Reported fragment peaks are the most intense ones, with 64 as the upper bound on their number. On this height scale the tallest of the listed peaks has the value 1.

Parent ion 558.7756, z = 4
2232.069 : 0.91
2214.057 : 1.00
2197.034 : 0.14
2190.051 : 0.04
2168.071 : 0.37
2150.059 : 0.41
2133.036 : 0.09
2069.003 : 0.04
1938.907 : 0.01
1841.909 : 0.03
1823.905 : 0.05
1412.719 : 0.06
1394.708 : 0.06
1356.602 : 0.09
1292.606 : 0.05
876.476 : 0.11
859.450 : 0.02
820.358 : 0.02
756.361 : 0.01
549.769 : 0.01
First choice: KM[+15.9949]DSRGEHRQDRRERPY [0.60]
Explained peaks:
m/z 756.36: b7-CH4SO
m/z 820.36: b7
m/z 859.45: y6-NH3
m/z 876.48: y6
m/z 1292.61: b11-CH4SO
m/z 1356.60: b11
m/z 1394.71: y10-H2O
m/z 1412.72: y10
m/z 1823.91: y14-H2O
m/z 1841.91: y14
m/z 2232.07: p

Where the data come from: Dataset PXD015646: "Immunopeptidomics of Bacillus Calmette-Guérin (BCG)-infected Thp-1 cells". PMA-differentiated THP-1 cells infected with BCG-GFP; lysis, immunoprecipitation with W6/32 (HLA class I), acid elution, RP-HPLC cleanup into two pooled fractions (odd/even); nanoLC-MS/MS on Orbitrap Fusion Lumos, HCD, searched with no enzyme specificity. Sample details: organism: Homo sapiens infected with Mycobacterium bovis BCG; strain: THP-1; material: macrophage-like cells (PMA-differentiated); treatment: infection with BCG-GFP; extract: HLA class I-bound peptides (W6/32 immunoprecipitation); fraction: pooled even HPLC fractions. The peptides were measured without protease digestion. Instrument: Orbitrap Fusion Lumos.